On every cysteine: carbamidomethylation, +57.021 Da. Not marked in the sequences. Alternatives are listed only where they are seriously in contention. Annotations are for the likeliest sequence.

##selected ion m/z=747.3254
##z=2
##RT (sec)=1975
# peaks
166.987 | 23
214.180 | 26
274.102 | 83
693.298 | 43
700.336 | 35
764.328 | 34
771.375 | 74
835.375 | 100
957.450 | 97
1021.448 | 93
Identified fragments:
| m/z | ion |
|---|---|
| 693.298 | y6 |
| 764.328 | y7 |
| 835.375 | y8 |
| 1021.448 | y9 |
| 274.102 | b3 |
| 700.336 | y7-CH4SO |
| 771.375 | y8-CH4SO |
| 957.450 | y9-CH4SO |
Peptide: TGDAQWAAGDQM(+15.99)AR
Assignment confidence: 0.90
Modifications: oxidation on M12
Molecular formula: C60H92N20O23S
Calculated monoisotopic mass: 1492.6365 Da
Error: -0.2 ppm
Backbone bonds with an ion: 5 of 13
Residues the ladder does not order: T1-D3, A4-Q5, G9-R14

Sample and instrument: organism=Microbacterium sp. Protein cleavage by trypsin. The data come from Q Exactive HF.